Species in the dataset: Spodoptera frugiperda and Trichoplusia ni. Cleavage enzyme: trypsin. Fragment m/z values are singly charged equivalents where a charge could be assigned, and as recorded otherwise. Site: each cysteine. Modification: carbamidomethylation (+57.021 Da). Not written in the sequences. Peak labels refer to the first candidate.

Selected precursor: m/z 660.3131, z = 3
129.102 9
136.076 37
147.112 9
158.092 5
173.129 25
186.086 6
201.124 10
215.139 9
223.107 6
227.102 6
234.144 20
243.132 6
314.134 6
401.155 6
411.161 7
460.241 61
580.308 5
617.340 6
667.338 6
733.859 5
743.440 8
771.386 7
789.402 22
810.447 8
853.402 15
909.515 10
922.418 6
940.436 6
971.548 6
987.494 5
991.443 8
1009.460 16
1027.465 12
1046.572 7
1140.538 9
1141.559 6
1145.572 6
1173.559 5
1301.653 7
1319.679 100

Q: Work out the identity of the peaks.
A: 129.10 y1-H2O, 136.08 immonium Y, 147.11 y1, 173.13 a2, 201.12 b2, 215.14 LE-CO internal, 227.10 PE internal, 234.14 y2, 243.13 LE internal, 314.13 PES internal, 411.16 EHSG internal, 460.24 y4, 580.31 b5, 667.34 b6, 771.39 y7-H2O, 789.40 y7, 853.40 b8, 922.42 b9-H2O, 940.44 b9, 1009.46 b10-H2O, 1027.47 b10

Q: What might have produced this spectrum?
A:
  SLLEHSGESSYESLPESK (confidence 99%)

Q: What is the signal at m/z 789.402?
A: At m/z 789.402: y7, corresponding to the last 7 residues (ESLPESK), charge 1+.